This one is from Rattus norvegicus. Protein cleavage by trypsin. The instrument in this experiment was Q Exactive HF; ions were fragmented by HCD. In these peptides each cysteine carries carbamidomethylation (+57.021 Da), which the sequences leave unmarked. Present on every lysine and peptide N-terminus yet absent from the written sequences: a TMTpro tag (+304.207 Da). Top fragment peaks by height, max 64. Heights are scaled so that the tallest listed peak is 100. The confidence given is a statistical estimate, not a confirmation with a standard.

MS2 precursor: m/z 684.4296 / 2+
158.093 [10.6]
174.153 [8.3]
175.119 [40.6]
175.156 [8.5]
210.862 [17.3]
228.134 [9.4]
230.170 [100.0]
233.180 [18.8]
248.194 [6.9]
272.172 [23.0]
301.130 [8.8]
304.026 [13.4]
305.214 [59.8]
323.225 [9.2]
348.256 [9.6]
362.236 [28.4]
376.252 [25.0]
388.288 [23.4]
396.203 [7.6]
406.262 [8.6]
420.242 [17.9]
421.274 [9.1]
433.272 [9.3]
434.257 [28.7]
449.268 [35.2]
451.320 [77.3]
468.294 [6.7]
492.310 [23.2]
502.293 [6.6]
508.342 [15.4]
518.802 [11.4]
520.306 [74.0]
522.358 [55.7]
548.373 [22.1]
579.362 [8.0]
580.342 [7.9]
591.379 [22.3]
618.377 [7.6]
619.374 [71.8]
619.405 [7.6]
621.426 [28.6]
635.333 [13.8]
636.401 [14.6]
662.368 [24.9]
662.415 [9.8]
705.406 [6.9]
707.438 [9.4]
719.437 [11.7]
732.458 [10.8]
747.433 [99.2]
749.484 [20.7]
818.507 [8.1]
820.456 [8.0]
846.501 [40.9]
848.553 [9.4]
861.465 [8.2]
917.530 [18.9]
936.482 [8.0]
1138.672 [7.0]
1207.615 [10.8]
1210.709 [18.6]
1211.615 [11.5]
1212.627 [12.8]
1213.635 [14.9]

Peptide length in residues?
Number of residues: 8.

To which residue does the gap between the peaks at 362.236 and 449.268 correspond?
Gap 87.032: serine (S), residue mass 87.032.

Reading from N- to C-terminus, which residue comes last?
Residue: lysine (K).

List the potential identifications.
GSAVQVAK
Probability correct: 0.99

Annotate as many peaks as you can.
451.320 y1 +K; 522.358 y2 +A; 621.426 y3 +V; 749.484 y4 +Q; 848.553 y5 +V; 362.236 b1 +G; 449.268 b2 +S; 520.306 b3 +A; 619.374 b4 +V; 747.433 b5 +Q; 846.501 b6 +V; 917.530 b7 +A; 732.458 y4-NH3; 502.293 b3-H2O; 421.274 a2; 492.310 a3; 591.379 a4; 719.437 a5; 818.507 a6; 228.134 int(VQ); 305.214 cleaved tag

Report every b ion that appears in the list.
b1, b2, b3, b4, b5, b6 and b7.